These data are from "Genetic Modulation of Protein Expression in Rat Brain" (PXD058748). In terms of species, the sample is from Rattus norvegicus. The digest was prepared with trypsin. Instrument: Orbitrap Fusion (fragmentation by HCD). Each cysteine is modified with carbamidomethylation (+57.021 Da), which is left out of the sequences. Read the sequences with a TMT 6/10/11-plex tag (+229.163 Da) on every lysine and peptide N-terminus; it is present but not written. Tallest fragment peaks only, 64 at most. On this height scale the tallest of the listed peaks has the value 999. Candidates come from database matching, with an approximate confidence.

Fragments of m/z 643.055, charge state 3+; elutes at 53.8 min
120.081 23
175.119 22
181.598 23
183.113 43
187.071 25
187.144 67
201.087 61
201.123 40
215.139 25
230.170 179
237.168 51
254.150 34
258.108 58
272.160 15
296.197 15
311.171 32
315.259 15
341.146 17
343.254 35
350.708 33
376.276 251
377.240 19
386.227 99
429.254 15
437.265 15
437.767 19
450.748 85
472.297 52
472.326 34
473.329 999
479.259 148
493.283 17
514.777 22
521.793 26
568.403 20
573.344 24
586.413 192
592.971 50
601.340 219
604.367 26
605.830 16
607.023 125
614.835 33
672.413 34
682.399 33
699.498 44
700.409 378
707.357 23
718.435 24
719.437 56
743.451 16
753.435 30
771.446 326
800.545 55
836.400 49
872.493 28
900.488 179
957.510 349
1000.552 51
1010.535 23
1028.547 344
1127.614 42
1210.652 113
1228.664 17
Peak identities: y1 = 376.276, y2 = 473.329, y2²⁺ = 237.168, y3 = 586.413, y4 = 699.498, y5 = 800.545, b1 = 343.254, b2 = 472.297, b3 = 601.340, b4 = 700.409, b5 = 771.446, b6 = 900.488, b7 = 957.510, b8 = 1028.547, b9 = 1127.614, b10 = 1228.664, y3-H2O = 568.403, y12-H2O²⁺ = 719.437, b4-H2O = 682.399, b5-H2O = 753.435, b8-H2O = 1010.535, b10-H2O = 1210.652, a1 = 315.259, a3 = 573.344, a4 = 672.413, a5 = 743.451, a6 = 872.493, a8 = 1000.552, internal VT-H2O = 183.113, internal EG = 187.071, internal TI-CO = 187.144, internal AE = 201.087, internal VT = 201.123, internal TI = 215.139, internal AVT-H2O = 254.150, internal AEG = 258.108, internal AVT = 272.160, cleaved tag = 230.170
Possible sequences:
  LEEVAEGAVTILPK | high
Modified residues: only the fixed ones
Chemical formula: C82[13C]8H153N17[15N]2O26
Intensity explained: 82%
Source protein: Metabotropic glutamate receptor 4 (Grm4, P31423)
Residues: 324-337
Observed mass: 1926.143 Da
Order not fixed by the main ion series: none